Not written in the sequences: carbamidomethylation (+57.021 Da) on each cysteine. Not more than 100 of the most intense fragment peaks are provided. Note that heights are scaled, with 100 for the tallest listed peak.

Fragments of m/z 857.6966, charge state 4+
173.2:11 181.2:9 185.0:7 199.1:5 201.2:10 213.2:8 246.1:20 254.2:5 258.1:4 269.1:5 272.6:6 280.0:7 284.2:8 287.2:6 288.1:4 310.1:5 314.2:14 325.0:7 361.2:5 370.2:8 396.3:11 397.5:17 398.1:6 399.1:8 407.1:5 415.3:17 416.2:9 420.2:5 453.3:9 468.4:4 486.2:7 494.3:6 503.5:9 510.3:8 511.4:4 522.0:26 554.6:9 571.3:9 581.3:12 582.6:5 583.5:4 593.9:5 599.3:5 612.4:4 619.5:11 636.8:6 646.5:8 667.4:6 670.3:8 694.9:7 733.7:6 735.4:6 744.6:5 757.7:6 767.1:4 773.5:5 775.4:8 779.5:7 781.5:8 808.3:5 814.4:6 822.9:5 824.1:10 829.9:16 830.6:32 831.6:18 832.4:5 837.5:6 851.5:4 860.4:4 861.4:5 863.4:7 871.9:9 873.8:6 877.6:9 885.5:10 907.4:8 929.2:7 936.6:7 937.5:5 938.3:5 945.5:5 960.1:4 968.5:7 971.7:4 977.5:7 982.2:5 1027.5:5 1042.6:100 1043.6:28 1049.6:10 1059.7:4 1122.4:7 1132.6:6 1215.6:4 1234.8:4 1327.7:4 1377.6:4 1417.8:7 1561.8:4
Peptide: SILTLAISDVPHDDPSVIASGPTVPDPSTLADAR
Confidence: 0.99
Formula: C149H243N39O53
Calculated mass: 3426.7518 Da
Mass error: +1.6 ppm
Intensity explained: 39%
Bond coverage: 11 of 33
Protein match: Putative glycerate kinase (O05116)
Location: 194-227
Species: Methylorubrum extorquens
Neutral mass: 3426.757 Da
Stretches of unproven order: S1-I2, L5-S8, D9-G21, P22-V24, P27-S28, T29-A31, A33-R34
Identified fragments:
- a2, 173.2
- y3++, 181.2
- b2, 201.2
- y2, 246.1
- b3, 314.2
- y3, 361.2
- b4, 415.3
- y10++, 522.0
- y11++ or a6, 571.3
- b6-H2O, 581.3
- y6, 646.5
- y13++, 670.3
- b8-H2O, 781.5
- y8, 830.6
- b17-H2O++, 871.9
- y26+++, 877.6
- y9, 945.5
- y10, 1042.6
- y10 13C, 1043.6

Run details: The sample was obtained from Methylorubrum extorquens PA1. Conditions of this sample: strain: PA1; material: bacterial cells. Proteolysis was carried out with trypsin. Which instrument and fragmentation? Orbitrap Fusion and HCD. Fragment masses are of low resolution, good to about 0.5 m/z.